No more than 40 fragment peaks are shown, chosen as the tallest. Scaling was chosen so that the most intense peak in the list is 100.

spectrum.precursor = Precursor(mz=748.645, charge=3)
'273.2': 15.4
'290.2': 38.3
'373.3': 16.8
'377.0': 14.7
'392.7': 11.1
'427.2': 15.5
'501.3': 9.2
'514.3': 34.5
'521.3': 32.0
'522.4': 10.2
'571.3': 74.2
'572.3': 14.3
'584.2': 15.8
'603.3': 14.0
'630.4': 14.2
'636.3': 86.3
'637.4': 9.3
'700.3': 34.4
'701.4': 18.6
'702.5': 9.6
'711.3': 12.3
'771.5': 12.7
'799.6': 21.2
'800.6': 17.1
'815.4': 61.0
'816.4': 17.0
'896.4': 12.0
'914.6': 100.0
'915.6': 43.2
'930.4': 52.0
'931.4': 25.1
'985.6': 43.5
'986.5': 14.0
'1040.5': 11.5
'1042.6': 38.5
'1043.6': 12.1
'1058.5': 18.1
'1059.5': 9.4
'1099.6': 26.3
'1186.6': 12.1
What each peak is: 290.2 (y2); 427.2 (y3); 514.3 (y4); 571.3 (y5); 700.3 (y6); 815.4 (y7); 930.4 (y8); 1058.5 (y9); 630.4 (y12++); 521.3 (b2); 636.3 (b3); 914.6 (b5); 985.6 (b6); 1042.6 (b7); 1099.6 (b8); 1186.6 (b9); 273.2 (y2-NH3); 1040.5 (y9-H2O); 896.4 (b5-H2O); 522.4 (b2 isotope); 572.3 (y5 isotope); 637.4 (b3 isotope); 701.4 (y6 isotope); 816.4 (y7 isotope); 915.6 (b5 isotope); 931.4 (y8 isotope); 986.5 (b6 isotope); 1043.6 (b7 isotope); 1059.5 (y9 isotope)
Leading candidate: (itraq8)-SEDYDAGGSQDDEGSHDR
Assignment confidence: firm
PTMs: an iTRAQ 8-plex tag on the N-terminus; Calculated monoisotopic mass: 2242.9153 Da; Matched intensity: 85%; Stretches of unproven order: S1-E2, Y4-D5, D17-R18

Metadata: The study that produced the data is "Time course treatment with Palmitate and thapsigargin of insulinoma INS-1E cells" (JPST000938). The sample was obtained from Rattus rattus. Recorded for this sample: material: INS-1E insulinoma cells; strain: INS-1E. The digesting enzyme was trypsin. For these measurements the instrument was LTQ Orbitrap Velos and fragmentation was done by CID. Expect fragment mass errors of up to 0.5 m/z.